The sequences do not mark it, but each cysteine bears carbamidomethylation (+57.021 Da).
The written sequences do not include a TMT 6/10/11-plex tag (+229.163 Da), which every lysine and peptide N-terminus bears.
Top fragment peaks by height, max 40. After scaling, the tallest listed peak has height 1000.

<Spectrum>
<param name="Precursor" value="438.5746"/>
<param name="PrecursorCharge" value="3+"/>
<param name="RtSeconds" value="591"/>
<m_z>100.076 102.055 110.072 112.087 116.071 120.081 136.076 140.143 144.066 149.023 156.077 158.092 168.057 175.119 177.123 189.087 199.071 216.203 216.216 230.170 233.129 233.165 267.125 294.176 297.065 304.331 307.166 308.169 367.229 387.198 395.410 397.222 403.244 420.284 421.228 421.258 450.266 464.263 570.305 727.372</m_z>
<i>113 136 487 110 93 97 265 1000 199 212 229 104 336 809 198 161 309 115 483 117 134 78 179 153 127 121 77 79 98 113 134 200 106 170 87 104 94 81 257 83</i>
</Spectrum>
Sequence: SNRPSGVPDR
Estimated probability: 0.35
Other candidates: n/a
Observed mass: 1312.702 Da
Annotated peaks: imm(R-17) 112.087 | y1-17 158.092 | y1 175.119 | whole tag 230.170 | b3^2+ 294.176 | y3 387.198 | b7^2+ 464.263 | b9^2+ 570.305 | y7 727.372

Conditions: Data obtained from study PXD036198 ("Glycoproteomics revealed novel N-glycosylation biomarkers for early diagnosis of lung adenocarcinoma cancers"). The sample comes from Homo sapiens. The study asked whether plasma protein N-glycosylation sites can serve as biomarkers for early diagnosis of lung adenocarcinoma. Plasma from stage I lung adenocarcinoma patients and healthy controls was TMT-labelled, enriched for N-glycopeptides and analysed by LC-MS/MS. Only a few fraction runs of one multiplexed set are deposited here. Sample conditions: material: blood plasma; extract: HILIC-enriched N-glycopeptides, deglycosylated with PNGase F; mixed groups: stage I lung adenocarcinoma and healthy controls. The peptides result from digestion with trypsin. Spectra were recorded on Q Exactive HF using HCD fragmentation.